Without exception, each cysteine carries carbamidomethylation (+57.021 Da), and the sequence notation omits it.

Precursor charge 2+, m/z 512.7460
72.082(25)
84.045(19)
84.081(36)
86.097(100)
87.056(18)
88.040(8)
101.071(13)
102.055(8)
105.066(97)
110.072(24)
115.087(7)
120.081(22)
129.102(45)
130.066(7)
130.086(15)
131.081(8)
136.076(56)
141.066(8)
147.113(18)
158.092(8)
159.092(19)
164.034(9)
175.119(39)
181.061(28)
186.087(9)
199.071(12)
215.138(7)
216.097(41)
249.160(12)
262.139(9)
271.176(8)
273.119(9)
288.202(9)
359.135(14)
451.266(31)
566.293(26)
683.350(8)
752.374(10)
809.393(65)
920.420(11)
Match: SQGWDYIR
Posterior probability: 99%
Competing matches: none in contention
Calculated monoisotopic mass: 1023.4774 Da
Precursor mass error: +0.1 ppm
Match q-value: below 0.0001
Neutral mass: 1023.477 Da
Residues the ladder does not order: S1-Q2
Peak labels:
84.045 imm Q-NH3
86.097 imm L/I
88.040 imm D
101.071 imm Q
136.076 imm Y
158.092 y(1)-NH3
159.092 imm W
175.119 y(1)
186.087 internal QG
199.071 b(2)-NH3
216.097 b(2)
271.176 y(2)-NH3
273.119 b(3)
288.202 y(2)
359.135 internal GWD
451.266 y(3)
566.293 y(4)
752.374 y(5)
809.393 y(6)
920.420 y(7)-NH3

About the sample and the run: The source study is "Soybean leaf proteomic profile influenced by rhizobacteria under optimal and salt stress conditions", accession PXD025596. organism=Glycine max. Sample details: material: leaf; setting: growth chamber, vermiculite; time: 28 days after planting. The proteins had been digested by trypsin. Instrument used: Q Exactive HF.